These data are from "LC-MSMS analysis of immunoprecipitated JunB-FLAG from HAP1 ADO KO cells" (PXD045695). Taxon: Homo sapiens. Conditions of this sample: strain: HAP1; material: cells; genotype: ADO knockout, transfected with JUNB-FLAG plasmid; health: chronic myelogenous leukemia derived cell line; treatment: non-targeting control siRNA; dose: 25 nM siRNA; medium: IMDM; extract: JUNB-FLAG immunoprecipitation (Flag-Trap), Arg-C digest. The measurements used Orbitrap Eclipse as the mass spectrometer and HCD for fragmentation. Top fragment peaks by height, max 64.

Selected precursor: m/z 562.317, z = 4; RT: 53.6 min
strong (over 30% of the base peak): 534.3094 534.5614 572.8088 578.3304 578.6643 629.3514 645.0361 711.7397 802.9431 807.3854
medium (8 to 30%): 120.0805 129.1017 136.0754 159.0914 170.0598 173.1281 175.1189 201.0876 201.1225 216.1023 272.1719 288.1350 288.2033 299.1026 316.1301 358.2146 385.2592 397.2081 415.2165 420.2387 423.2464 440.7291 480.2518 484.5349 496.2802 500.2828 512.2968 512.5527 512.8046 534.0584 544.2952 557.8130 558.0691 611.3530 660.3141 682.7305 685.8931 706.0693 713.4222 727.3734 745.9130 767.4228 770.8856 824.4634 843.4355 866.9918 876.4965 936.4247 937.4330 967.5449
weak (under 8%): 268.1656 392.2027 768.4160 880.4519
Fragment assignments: y1 +R 175.1189 | y2 +I 288.2033 | y6++ 358.2146 | y8++ +ED 480.2518 | y9++ +K 544.2952 | y10++ +G 572.8088 | y11++ +L 629.3514 | y12++ +L 685.8931 | y13++ +Y 767.4228 | y14++ +A 802.9431 | y15++ +K 866.9918 | y15+++ 578.3304 | y16+++ +V 611.3530 | y17+++ +T 645.0361 | y18+++ +L 682.7305 | y18++++ 512.2968 | y19+++ +S 711.7397 | y19++++ 534.0584 | b2 +(+42.01)-AS 201.0876 | b4 +LT 415.2165 | b7 +VKA 713.4222 | b4-H2O 397.2081 | b5-H2O 496.2802 | prec-H2O++++ 557.8130 | int SL-CO 173.1281 | int SL 201.1225 | Imm-Y 136.0754 | y19++++ iso1 534.3094 | y19++++ iso2 534.5614 | prec-H2O++++ iso1 558.0691 | y15+++ iso1 578.6643
Assignment: (+42.01)-ASLTVKAYLLGKEDAAREIR
Conf.: 0.99
Elemental formula: C99H168N28O31; Explained intensity: 65%; Protein match: Sequestosome-1 (SQSTM1, Q13501); Residues: 2-21